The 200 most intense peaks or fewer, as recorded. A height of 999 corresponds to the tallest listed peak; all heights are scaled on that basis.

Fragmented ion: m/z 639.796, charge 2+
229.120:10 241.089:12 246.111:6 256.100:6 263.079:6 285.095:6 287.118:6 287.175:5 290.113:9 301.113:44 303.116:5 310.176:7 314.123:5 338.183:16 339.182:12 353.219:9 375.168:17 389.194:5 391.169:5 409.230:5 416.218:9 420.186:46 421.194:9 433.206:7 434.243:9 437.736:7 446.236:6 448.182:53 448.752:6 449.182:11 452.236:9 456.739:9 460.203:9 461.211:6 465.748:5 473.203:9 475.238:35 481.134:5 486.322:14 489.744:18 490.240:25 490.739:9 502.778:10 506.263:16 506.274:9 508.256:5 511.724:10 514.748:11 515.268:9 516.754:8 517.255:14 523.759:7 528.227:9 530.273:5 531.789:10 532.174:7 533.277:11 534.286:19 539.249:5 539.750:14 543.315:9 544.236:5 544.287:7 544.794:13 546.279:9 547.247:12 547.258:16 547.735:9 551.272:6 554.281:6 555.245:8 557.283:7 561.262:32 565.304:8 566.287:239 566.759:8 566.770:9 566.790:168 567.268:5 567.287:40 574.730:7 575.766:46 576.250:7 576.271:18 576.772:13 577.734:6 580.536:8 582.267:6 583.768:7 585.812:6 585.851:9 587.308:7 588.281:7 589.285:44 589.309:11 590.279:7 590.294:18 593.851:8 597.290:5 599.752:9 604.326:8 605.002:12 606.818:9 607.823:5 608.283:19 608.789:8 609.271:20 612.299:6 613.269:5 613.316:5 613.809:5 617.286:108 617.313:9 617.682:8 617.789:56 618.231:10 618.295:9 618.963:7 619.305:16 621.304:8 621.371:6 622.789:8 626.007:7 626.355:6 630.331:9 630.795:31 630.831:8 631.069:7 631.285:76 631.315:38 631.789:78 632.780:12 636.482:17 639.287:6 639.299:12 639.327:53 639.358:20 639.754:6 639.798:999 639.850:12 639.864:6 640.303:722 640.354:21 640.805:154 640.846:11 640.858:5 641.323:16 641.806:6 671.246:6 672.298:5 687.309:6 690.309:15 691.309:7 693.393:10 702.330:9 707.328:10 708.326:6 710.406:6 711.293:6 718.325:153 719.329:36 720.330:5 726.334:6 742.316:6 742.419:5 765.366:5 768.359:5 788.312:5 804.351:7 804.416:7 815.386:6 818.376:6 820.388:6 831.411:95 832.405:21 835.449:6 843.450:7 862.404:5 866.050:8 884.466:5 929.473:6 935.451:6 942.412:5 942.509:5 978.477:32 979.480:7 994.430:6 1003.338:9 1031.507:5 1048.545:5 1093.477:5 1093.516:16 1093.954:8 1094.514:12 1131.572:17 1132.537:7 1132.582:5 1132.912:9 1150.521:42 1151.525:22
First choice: (+57.02)-AGDFLENHYR
Assignment confidence: 85%
Elemental formula: C56H79N17O18
Calculated monoisotopic mass: 1277.5789 Da
Share of listed intensity explained: 59%
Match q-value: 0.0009
Neutral mass: 1277.577 Da
Order not fixed by the main ion series: Y9-R10
Ion assignments: b3+ 301.11 | y2+ 338.18 | a4+ 420.19 | GDFL internal 433.21 | b4+ 448.18 | b4+ isotope 449.18 | y3+ 475.24 | y7++ 489.74 | y8++ 547.26 | b5+ 561.26 | y9-H2O++ 566.76 | y9++ 575.77 | y9++ isotope 576.27 | y9++ 2nd isotope 576.77 | y4+ 589.29 | y4+ isotope 590.29 | precursor-H2O++ 630.80 | precursor-NH3++ 631.29 | precursor-NH3++ isotope 631.79 | precursor++ 639.80 | precursor++ isotope 640.30 | precursor++ 2nd isotope 640.81 | b6-H2O+ 672.30 | b6+ 690.31 | b6+ isotope 691.31 | y5+ 718.33 | y5+ isotope 719.33 | y5+ 2nd isotope 720.33 | b7+ 804.35 | y6+ 831.41 | y7+ 978.48 | y7+ isotope 979.48 | y8+ 1093.52 | y8+ isotope 1094.51 | y9+ 1150.52 | y9+ isotope 1151.53

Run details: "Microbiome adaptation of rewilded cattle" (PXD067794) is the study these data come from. Taxonomy: Bos taurus. Sample conditions: material: feces; setting: rewilded free-ranging herd, forest and coastal foraging; extract: microbial cell protein, in-gel tryptic digest. Proteins were proteolysed with trypsin. The instrument was timsTOF Pro.